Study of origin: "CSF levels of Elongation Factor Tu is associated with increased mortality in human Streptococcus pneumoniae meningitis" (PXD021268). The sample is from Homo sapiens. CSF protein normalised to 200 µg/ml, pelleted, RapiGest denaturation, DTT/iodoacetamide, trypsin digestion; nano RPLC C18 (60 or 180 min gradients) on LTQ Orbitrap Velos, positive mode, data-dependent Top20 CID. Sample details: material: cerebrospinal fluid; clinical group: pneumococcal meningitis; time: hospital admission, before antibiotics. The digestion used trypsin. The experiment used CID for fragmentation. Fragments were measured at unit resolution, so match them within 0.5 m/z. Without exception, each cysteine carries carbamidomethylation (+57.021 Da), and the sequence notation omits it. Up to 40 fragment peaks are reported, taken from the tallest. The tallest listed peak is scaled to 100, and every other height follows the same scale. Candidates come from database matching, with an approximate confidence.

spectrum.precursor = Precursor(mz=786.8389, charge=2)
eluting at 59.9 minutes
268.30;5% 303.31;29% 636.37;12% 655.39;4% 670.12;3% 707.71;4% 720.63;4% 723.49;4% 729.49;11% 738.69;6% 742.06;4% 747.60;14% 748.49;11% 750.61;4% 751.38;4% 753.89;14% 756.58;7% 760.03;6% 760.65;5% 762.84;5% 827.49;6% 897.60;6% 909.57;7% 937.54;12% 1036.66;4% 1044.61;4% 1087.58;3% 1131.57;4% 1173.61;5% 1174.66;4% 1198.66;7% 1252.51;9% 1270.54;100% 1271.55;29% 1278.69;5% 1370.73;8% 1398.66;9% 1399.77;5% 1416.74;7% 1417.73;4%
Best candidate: SFFSFLGEAFDGAR and a sodium ion in place of a proton (+21.982 Da), position not fixed by the fragments (prob. 0.40) / something else (prob. 0.60)
Precursor neutral mass: 1571.663 Da
Peak identities: 303.31 y3; 636.37 y6; 670.12 y12^2+; 729.49 b6; 827.49 y8-17; 909.57 a8; 937.54 b8; 1087.58 y10-17; 1173.61 y11-18; 1252.51 b11-18; 1270.54 b11; 1271.55 b11 13C; 1370.73 a13; 1398.66 b13; 1399.77 b13 13C